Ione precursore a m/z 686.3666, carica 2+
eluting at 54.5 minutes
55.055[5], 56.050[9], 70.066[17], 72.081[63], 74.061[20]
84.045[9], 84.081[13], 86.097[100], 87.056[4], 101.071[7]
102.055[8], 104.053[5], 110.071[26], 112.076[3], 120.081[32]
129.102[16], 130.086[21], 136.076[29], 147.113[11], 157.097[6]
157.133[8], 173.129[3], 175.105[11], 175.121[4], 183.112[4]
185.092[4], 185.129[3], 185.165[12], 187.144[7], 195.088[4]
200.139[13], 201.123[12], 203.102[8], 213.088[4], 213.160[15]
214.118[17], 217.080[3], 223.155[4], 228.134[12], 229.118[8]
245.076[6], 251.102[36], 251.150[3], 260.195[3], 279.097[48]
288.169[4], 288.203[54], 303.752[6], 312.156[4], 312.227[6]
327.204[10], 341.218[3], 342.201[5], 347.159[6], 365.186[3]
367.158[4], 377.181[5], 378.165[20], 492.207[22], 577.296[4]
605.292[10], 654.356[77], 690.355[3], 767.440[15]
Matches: {"DYVNIIPPGDIR": "99%"}
Modifications: none; Share of listed intensity explained: 64%; Bond coverage: 7 of 11; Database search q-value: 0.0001; Protein: Putative gluconeogenesis factor (FTRO_0060380, A0A3F3H4D4); Location: 46-57; Taxon: Fructobacillus tropaeoli
Ions assigned: {"P immonium": 70.066, "V immonium": 72.081, "L/I immonium": 86.097, "N immonium": 87.056, "Y immonium": 136.076, "y1": 175.121, "int. NI-CO": 200.139, "int. DI-CO": 201.123, "int. VN": 214.118, "int. NI": 228.134, "int. DI": 229.118, "a2": 251.102, "b2": 279.097, "y2": 288.203, "int. VNI": 327.204, "int. NII": 341.218, "int. PPGD": 367.158, "int. YVN": 377.181, "b3": 378.165, "b4": 492.207, "a5": 577.296, "b5": 605.292, "y6": 654.356, "y7": 767.440}

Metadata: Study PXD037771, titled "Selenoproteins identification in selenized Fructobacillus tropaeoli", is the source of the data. Origin (species): Fructobacillus tropaeoli. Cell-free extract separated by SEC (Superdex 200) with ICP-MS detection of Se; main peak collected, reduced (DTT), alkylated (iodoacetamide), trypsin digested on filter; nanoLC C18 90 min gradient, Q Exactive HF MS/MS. Sample details: strain: CRL 2034; material: cell-free extract; medium: MRSf; time: 24 h growth; extract: size-exclusion chromatography selenium peak fraction, trypsin digest. The protease here was trypsin. Run on Q Exactive HF, fragmented with HCD.